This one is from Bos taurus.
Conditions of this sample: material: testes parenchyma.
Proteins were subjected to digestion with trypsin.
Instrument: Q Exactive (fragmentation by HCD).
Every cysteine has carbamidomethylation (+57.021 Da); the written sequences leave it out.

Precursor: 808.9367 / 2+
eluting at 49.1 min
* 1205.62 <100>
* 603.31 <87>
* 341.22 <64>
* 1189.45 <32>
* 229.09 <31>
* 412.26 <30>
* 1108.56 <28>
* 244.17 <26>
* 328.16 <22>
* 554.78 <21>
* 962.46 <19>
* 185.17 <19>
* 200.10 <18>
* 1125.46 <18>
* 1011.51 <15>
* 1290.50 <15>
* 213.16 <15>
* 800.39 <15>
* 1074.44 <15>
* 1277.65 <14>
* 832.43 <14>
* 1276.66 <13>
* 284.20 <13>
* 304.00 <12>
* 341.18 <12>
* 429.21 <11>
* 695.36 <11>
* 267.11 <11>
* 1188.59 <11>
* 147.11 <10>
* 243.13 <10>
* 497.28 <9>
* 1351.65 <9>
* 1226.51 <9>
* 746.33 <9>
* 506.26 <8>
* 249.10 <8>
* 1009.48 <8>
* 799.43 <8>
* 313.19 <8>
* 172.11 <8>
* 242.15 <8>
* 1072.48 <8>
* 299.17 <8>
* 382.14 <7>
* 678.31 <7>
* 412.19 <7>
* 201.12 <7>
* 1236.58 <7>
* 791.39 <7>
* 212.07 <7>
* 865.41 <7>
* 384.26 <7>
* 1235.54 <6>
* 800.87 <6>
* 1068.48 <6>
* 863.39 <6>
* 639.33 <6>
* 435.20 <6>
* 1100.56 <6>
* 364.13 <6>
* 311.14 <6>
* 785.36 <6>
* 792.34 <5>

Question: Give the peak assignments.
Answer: 147.11 y1 | 172.11 int(QA-CO) | 185.17 a2 | 200.10 int(QA) | 213.16 b2 | 242.15 int(LQ) | 244.17 y2 | 313.19 int(LQA) | 341.22 b3 | 384.26 a4 | 412.26 b4 | 506.26 y10²⁺ | 554.78 y11²⁺ | 603.31 y12²⁺ | 799.43 y8 | 1011.51 y10 | 1108.56 y11 | 1188.59 y12-NH3 | 1205.62 y12 | 1276.66 y13

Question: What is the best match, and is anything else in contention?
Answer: VLQAPPPDVGNGEVPK (high, 99%)
Likely interfering peptide: NNVTPDMMEEM(+15.99)YK [z=2] - 229.09 b2 | 328.16 b3 | 429.21 b4 | 1189.45 y9 | 1290.50 y10